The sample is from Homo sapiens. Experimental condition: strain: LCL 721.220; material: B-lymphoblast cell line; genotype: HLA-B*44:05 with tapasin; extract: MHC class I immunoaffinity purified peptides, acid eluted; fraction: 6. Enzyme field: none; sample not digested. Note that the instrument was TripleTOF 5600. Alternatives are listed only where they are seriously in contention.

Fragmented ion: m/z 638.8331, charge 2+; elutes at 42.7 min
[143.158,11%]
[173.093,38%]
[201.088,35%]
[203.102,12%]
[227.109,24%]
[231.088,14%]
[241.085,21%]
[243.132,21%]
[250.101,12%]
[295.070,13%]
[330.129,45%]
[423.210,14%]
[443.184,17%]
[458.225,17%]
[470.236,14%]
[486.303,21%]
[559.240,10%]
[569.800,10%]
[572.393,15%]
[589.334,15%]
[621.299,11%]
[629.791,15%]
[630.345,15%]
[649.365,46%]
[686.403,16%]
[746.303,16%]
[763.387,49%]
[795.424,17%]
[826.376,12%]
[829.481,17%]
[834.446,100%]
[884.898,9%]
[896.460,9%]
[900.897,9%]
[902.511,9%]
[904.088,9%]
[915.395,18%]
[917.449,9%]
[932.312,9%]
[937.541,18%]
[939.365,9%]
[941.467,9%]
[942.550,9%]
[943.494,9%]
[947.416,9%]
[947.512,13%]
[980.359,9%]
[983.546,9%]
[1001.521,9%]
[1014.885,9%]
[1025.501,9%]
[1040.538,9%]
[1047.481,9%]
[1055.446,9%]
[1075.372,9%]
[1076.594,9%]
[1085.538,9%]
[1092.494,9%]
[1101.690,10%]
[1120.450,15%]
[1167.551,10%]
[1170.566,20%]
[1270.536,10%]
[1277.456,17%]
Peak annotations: [(486.303, "y4"), (649.365, "y5"), (834.446, "y7"), (201.088, "b2"), (330.129, "b3"), (173.093, "a2")]
Possible peptides:
1. AEEIANYRPTL (0.99)
Mods: none
Elemental formula: C56H89N15O19
Calculated mass: 1275.6459 Da
Precursor error: +4.5 ppm
Matched intensity: 28%
Cleavages seen: 5 of 10
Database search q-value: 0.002
Neutral mass: 1275.652 Da